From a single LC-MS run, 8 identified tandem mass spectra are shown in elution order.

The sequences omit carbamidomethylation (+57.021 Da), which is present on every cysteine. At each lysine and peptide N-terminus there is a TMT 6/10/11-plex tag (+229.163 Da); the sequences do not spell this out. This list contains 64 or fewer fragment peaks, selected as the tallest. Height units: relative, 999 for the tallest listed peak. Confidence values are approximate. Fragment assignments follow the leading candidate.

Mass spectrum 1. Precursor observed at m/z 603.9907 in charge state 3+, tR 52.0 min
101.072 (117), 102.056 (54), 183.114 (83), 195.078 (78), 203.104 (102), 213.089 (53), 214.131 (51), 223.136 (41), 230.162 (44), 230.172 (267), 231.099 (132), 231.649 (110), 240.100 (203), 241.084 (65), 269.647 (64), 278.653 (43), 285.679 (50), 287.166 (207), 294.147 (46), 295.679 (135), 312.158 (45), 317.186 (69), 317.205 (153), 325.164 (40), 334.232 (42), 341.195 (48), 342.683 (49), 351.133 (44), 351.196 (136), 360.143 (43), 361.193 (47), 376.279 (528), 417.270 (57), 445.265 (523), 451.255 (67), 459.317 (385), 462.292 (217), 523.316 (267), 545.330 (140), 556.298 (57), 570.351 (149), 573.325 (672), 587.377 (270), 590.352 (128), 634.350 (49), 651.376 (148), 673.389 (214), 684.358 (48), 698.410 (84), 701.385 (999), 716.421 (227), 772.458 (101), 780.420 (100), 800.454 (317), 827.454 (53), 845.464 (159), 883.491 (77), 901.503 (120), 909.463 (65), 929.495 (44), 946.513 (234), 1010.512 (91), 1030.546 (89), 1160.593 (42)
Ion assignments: 376.279 y1, 523.316 y2, 651.376 y3, 780.420 y4, 909.463 y5, 1010.512 y6, 317.205 b1, 445.265 b2, 573.325 b3, 701.385 b4, 800.454 b5, 901.503 b6, 1030.546 b7, 459.317 y2-64, 587.377 y3-64, 634.350 y3-17, 716.421 y4-64, 845.464 y5-64, 946.513 y6-64, 556.298 b3-17, 684.358 b4-17, 883.491 b6-18, 417.270 a2, 545.330 a3, 673.389 a4, 772.458 a5, 203.104 int TE-28, 213.089 int TE-18, 231.099 int TE, 360.143 int TEE, 101.072 immonium Q, 102.056 immonium E, 230.172 intact tag
Rank 1: SQQQVTEEQM[Oxidation]K [very high]

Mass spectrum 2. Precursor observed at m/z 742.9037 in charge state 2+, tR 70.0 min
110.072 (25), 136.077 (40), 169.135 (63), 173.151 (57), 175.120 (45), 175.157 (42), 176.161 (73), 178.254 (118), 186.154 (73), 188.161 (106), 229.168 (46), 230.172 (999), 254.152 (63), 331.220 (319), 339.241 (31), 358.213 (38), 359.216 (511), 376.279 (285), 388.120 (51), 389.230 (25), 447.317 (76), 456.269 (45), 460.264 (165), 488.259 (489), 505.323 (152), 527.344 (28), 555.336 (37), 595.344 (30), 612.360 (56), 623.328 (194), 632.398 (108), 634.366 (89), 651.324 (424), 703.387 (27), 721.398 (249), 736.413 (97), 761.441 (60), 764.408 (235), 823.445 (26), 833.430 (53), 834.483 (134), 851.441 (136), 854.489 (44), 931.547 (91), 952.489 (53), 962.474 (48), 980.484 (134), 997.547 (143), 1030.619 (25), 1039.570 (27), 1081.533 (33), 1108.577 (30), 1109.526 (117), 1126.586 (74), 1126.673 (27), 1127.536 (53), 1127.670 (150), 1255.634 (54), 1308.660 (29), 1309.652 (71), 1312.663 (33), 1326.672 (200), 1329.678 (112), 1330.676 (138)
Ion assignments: 376.279 y1, 505.323 y2, 634.366 y3, 721.398 y4, 834.483 y5, 997.547 y6, 1126.586 y7, 359.216 b1, 488.259 b2, 651.324 b3, 764.408 b4, 851.441 b5, 980.484 b6, 1109.526 b7, 703.387 y4-18, 1108.577 y7-18, 833.430 b5-18, 962.474 b6-18, 331.220 a1, 460.264 a2, 623.328 a3, 736.413 a4, 823.445 a5, 952.489 a6, 1081.533 a7, 136.077 immonium Y, 230.172 intact tag
Rank 1: EEYLSEEK [very high]
Likely co-fragmented peptide: EPVGLEGQAK, charge 2, m/z 743.44; its peaks: 447.317 y2, 456.269 b2, 555.336 b3, 612.360 b4, 632.398 y4, 761.441 y5, 854.489 b6, 931.547 y7, 1030.619 y8, 1039.570 b8, 1127.670 y9

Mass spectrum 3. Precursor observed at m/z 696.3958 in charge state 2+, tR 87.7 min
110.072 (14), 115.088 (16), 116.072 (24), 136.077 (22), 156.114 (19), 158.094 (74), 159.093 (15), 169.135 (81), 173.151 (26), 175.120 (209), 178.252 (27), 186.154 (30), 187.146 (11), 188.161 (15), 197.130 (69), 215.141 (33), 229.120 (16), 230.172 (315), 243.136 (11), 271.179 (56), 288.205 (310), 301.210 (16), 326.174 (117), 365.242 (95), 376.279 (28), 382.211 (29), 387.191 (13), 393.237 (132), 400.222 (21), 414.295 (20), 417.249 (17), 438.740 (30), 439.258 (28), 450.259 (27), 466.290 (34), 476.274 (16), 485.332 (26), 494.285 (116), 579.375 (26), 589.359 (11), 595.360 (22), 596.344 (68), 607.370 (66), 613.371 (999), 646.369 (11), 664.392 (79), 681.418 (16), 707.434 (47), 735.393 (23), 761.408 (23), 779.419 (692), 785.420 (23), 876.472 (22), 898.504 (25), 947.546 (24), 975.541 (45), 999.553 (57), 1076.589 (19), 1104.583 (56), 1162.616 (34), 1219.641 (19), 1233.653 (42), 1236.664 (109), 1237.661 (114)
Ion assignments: 175.120 y1, 288.205 y2, 417.249 y3, 613.371 y5, 785.420 y7, 898.504 y8, 999.553 y9, 393.237 b1, 494.285 b2, 607.370 b3, 664.392 b4, 779.419 b5, 876.472 b6, 975.541 b7, 1104.583 b8, 158.094 y1-17, 271.179 y2-17, 400.222 y3-17, 595.360 y5-18, 596.344 y5-17, 476.274 b2-18, 589.359 b3-18, 761.408 b5-18, 365.242 a1, 466.290 a2, 579.375 a3, 947.546 a7, 1076.589 a8, 169.135 int PV-28, 187.146 int TL-28, 197.130 int PV, 215.141 int TL, 229.120 int VE, 243.136 int EL, 326.174 int PVE, 387.191 int TLGD, 439.258 int PVEL, 136.077 immonium Y, 230.172 intact tag
Rank 1: YTLGDPVELR [very high]

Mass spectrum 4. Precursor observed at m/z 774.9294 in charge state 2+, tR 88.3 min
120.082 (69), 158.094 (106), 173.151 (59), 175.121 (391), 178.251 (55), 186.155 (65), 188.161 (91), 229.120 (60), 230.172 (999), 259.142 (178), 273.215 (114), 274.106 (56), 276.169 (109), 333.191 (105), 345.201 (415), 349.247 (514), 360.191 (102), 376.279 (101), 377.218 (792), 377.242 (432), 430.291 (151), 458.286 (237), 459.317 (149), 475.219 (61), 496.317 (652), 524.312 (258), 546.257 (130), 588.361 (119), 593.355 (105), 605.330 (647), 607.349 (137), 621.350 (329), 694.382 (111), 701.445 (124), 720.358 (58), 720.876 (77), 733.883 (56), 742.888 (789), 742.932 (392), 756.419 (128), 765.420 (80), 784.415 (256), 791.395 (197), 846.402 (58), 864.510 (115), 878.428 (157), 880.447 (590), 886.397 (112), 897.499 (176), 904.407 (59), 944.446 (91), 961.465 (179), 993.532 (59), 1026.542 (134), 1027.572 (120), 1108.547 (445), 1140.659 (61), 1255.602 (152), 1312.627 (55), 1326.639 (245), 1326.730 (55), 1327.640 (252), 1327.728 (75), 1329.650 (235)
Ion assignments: 376.279 y1, 345.201 b1, 458.286 b2, 621.350 b3, 784.415 b4, 897.499 b5, 1026.542 b6, 459.317 y2-64, 588.361 y3-64, 701.445 y4-64, 864.510 y5-64, 1027.572 y6-64, 1140.659 y7-64, 430.291 a2, 593.355 a3, 756.419 a4, 742.932 prec-64^2, 230.172 intact tag
Rank 1: DIYYLEM[Oxidation]K [high]
Likely co-fragmented peptide: FFM[Oxidation]SADLDTTR, charge 2, m/z 774.89; its peaks: 175.121 y1, 276.169 y2, 377.218 y3, 524.312 b2, 605.330 y5, 720.358 y6, 791.395 y7, 878.428 y8, 944.446 b6

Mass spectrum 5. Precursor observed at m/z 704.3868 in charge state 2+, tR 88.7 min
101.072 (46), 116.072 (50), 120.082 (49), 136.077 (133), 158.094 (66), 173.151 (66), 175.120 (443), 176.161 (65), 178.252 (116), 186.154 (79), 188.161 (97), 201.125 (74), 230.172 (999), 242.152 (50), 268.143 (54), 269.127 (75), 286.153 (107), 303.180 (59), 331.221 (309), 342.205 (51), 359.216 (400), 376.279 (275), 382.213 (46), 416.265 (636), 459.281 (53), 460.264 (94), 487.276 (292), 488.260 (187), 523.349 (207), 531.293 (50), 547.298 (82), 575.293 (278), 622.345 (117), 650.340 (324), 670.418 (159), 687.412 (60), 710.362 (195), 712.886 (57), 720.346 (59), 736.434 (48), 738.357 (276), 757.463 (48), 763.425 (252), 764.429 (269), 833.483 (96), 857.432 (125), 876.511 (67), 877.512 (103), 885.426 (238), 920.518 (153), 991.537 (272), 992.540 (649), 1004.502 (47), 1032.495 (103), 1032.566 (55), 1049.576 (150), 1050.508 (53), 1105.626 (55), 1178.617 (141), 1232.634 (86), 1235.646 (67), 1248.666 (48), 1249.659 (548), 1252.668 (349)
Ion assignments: 376.279 y1, 523.349 y2, 670.418 y3, 833.483 y4, 920.518 y5, 359.216 b1, 488.260 b2, 575.293 b3, 738.357 b4, 885.426 b5, 1032.495 b6, 720.346 b4-18, 331.221 a1, 460.264 a2, 547.298 a3, 710.362 a4, 857.432 a5, 1004.502 a6, 120.082 immonium F, 136.077 immonium Y, 230.172 intact tag
Rank 1: EESYFFK [very high]
Likely co-fragmented peptide: EQYLLDLQR, charge 2, m/z 703.90; its peaks: 175.120 y1, 303.180 y2, 416.265 y3, 487.276 b2, 531.293 y4, 650.340 b3, 757.463 y6, 763.425 b4, 876.511 b5, 991.537 b6

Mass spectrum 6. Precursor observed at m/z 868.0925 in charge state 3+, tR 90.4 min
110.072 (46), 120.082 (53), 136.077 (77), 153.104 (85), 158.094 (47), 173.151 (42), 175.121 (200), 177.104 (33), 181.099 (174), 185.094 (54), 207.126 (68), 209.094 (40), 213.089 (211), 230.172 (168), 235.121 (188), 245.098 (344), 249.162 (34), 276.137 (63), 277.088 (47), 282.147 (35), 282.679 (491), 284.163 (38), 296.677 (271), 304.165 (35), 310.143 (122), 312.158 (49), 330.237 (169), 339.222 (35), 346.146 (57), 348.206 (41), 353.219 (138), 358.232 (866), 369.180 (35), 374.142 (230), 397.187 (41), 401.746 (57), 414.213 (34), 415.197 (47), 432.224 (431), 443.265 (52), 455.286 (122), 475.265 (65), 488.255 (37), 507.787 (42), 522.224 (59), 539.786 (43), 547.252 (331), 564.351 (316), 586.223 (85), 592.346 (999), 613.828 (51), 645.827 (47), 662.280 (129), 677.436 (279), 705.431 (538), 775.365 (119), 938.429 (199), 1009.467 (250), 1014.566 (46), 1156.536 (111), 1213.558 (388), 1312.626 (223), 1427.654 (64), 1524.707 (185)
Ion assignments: 175.121 y1, 304.165 y2, 432.224 y3, 547.252 y4, 662.280 y5, 775.365 y6, 938.429 y7, 1009.467 y8, 1156.536 y9, 1213.558 y10, 1312.626 y11, 1427.654 y12, 1524.707 y13, 358.232 b1, 455.286 b2, 592.346 b3, 296.677 b3^2, 705.431 b4, 353.219 b4^2, 401.746 b5^2, 475.265 b6^2, 539.786 b7^2, 645.827 b9^2, 158.094 y1-17, 414.213 y3-18, 415.197 y3-17, 1014.566 b7-64, 330.237 a1, 564.351 a3, 677.436 a4, 185.094 int PD-28, 207.126 int PH-28, 213.089 int PD, 235.121 int PH, 245.098 int PM[Oxidation], 276.137 int GFA, 277.088 int M[Oxidation]E, 312.158 int PDV, 348.206 int PHL, 369.180 int PDVG, 374.142 int PM[Oxidation]E, 586.223 int PM[Oxidation]EPD, 110.072 immonium H, 120.082 immonium F, 136.077 immonium Y, 230.172 intact tag
Rank 1: QPHLPM[Oxidation]EPDVGFAYIDDQER [very high]

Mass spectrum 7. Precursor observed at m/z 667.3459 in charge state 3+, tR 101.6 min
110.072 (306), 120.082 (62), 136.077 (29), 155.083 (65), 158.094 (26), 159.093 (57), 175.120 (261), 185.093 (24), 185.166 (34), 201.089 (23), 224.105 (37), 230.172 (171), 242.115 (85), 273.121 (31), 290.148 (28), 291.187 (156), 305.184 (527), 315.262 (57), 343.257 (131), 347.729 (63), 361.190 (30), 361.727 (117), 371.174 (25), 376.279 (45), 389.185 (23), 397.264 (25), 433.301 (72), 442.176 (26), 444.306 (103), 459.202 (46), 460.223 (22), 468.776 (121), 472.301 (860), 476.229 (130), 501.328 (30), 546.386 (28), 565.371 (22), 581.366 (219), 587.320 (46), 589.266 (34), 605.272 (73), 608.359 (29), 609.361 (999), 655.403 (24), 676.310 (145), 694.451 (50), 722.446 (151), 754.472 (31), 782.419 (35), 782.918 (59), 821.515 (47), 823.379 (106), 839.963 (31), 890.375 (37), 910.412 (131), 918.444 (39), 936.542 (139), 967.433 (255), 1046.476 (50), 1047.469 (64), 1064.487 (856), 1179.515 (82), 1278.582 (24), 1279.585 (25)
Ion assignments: 175.120 y1, 290.148 y2, 476.229 y3, 605.272 y4, 676.310 y5, 823.379 y6, 910.412 y7, 967.433 y8, 1064.487 y9, 1179.515 y10, 1278.582 y11, 343.257 b1, 472.301 b2, 609.361 b3, 305.184 b3^2, 722.446 b4, 361.727 b4^2, 821.515 b5, 936.542 b6, 468.776 b6^2, 158.094 y1-17, 273.121 y2-17, 459.202 y3-17, 1046.476 y9-18, 1047.469 y9-17, 315.262 a1, 444.306 a2, 581.366 a3, 694.451 a4, 155.083 int PG, 201.089 int AE, 224.105 int PGS-18, 242.115 int PGS, 389.185 int PGSF, 460.223 int PGSFA, 589.266 int PGSFAE, 110.072 immonium H, 120.082 immonium F, 159.093 immonium W, 230.172 intact tag, 1279.585 y11 iso1
Rank 1: LEHLVDPGSFAEWDR [very high]

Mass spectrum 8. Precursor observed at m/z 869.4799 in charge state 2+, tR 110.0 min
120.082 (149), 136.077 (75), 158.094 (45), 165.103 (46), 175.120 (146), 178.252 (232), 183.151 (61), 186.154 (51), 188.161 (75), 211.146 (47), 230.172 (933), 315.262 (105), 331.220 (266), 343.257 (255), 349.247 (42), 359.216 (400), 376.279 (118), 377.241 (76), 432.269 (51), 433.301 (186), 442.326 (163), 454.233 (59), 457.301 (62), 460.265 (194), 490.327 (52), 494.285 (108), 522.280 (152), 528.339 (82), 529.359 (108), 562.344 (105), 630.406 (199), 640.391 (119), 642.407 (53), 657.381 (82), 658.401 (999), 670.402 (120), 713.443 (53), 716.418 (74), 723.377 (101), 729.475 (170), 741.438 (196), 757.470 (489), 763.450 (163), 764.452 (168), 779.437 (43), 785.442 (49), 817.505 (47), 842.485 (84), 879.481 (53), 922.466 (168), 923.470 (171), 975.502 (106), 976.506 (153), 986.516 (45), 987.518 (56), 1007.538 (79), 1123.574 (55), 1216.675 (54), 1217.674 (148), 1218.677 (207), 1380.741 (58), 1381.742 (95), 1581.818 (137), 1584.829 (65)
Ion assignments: 175.120 y1, 763.450 y6, 1216.675 y11, 359.216 b1, 522.280 b2, 975.502 b7, 158.094 y1-17, 331.220 a1, 494.285 a2, 120.082 immonium F, 136.077 immonium Y, 230.172 intact tag
Rank 1: EYPIGADFLTNLR [high]

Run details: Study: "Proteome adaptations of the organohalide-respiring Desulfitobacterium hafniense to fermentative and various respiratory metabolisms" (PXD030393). The sample was sourced from Desulfitobacterium hafniense DCB-2. Digestion of the proteins employed trypsin. The instrument was Orbitrap Fusion Lumos, and the fragmentation method was HCD.